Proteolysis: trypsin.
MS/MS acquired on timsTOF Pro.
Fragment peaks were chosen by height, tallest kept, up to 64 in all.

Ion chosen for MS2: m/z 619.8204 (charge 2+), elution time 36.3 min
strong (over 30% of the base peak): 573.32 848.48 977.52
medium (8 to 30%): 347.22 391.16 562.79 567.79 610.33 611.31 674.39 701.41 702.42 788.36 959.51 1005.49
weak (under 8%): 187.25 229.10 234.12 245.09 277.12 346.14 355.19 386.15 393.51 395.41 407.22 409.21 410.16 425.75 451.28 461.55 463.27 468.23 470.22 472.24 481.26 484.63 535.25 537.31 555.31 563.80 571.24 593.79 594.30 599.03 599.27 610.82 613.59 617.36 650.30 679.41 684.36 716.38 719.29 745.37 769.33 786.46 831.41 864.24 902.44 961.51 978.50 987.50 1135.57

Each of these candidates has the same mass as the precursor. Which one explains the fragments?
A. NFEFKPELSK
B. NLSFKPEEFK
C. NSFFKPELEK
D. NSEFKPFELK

Option A. Match counts for b and y ions: 7 for A, 0 for B, 0 for C and 0 for D.

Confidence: very high, 99%
Fragment assignments: 234.12 -> a2, 245.09 -> b2-NH3, 347.22 -> y3, 391.16 -> b3, 555.31 -> y5-H2O, 562.79 -> y9²⁺, 573.32 -> y5, 610.82 -> p-H2O²⁺, 611.31 -> p-NH3²⁺, 701.41 -> y6, 848.48 -> y7, 959.51 -> y8-H2O, 977.52 -> y8, 1005.49 -> b8